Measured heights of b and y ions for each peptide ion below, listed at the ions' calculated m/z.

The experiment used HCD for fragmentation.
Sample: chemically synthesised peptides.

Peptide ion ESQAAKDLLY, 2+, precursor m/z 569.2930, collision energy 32
182.081 = 100 y1
217.082 = 5 b2
295.165 = 21 y2
345.140 = 5 b3
416.178 = 7 b4
487.215 = 5 b5
651.371 = 10 y5
722.408 = 19 y6
730.337 = 29 b7
793.445 = 17 y7
843.421 = 51 b8
921.504 = 5 y8
956.505 = 11 b9

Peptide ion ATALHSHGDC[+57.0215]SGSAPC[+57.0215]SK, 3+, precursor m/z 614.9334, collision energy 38
147.113 = 7 y1
173.092 = 19 b2
234.145 = 20 y2
244.129 = 5 b3
246.118 = 2 y4^2+
357.213 = 1 b4
394.175 = 19 y3
445.709 = 7 b9^2+
491.228 = 100 y4
494.272 = 4 b5
525.725 = 3 b10^2+
562.265 = 17 y5
569.241 = 1 b11^2+
581.304 = 3 b6
597.751 = 2 b12^2+
631.748 = 6 y12^2+
641.267 = 3 b13^2+
649.297 = 10 y6
675.264 = 4 y13^2+
706.319 = 22 y7
743.794 = 9 y14^2+
793.351 = 16 y8
800.336 = 3 y15^2+
835.854 = 5 y16^2+
890.411 = 5 b9
953.382 = 6 y9
1068.408 = 2 y10
1125.430 = 8 y11
1262.489 = 5 y12
1349.521 = 3 y13

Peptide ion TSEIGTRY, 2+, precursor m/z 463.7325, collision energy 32
182.081 = 11 y1
189.087 = 29 b2
305.171 = 1 y5^2+
318.130 = 10 b3
338.182 = 4 y2
439.230 = 7 y3
496.251 = 100 y4
609.336 = 74 y5
738.378 = 61 y6
825.410 = 22 y7

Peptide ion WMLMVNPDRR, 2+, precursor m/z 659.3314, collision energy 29
175.119 = 41 y1
318.127 = 33 b2
331.220 = 100 y2
431.211 = 28 b3
500.771 = 24 y8^2+
543.300 = 11 y4
562.252 = 12 b4
566.292 = 10 y9^2+
657.343 = 5 y5
661.320 = 14 b5
775.363 = 10 b6
887.452 = 5 y7
987.443 = 23 b8
1000.536 = 8 y8
1143.544 = 9 b9